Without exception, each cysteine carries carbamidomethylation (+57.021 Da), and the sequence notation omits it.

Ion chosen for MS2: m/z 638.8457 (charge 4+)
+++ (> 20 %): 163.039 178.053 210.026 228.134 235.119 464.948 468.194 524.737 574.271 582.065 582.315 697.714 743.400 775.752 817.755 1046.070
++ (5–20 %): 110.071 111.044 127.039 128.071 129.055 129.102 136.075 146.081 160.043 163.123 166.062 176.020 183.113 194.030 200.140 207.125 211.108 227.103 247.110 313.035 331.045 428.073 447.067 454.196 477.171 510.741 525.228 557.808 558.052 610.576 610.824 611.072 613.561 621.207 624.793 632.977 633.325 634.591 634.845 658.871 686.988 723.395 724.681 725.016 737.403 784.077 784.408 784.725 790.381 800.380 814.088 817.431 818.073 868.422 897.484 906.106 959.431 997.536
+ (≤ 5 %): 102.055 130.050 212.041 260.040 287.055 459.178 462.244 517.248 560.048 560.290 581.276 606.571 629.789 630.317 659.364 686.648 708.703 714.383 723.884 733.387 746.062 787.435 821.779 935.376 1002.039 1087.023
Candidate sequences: {"LNPHPSLGYKEIRKGESRSEALA": 0.99}
Modifications: none
Molecular formula: C111H182N34O35
Intensity explained: 46%
Protein match: Chromogranin-A (CHGA, P10645)
Protein's organism: Homo sapiens
Observed mass: 2551.354 Da
Interpreted peaks:
mz,ion
102.055,E immonium
110.071,H immonium
136.075,Y immonium
200.140,a2+
211.108,b2-NH3+
228.134,b2+
462.244,b4+
582.065,y21++++
582.315,y21++++ isotope
610.576,y22++++
610.824,y22++++ isotope
611.072,y22++++ 2nd isotope
634.591,precursor-NH3++++
634.845,precursor-NH3++++ isotope
658.871,y12++
697.714,y19+++
714.383,y13-H2O++
723.395,y13++
733.387,y7+
743.400,y20+++
775.752,y21+++
784.077,b21+++
784.408,b21+++ isotope
787.435,y14++
821.779,b22+++
897.484,y16++
997.536,y18++
1046.070,y19++

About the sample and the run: Sample source (organism): Homo sapiens. Lysates: urea lysis, methanol/chloroform peptide extraction; supernatants acidified. Reduction/alkylation, Oasis HLB SPE. Nano-LC C18 (Poroshell 50 cm), 95 min gradient, Orbitrap Exploris 480 DDA, stepped HCD. A protease was not used on the sample before the peptides were measured. Run on Orbitrap Exploris 480.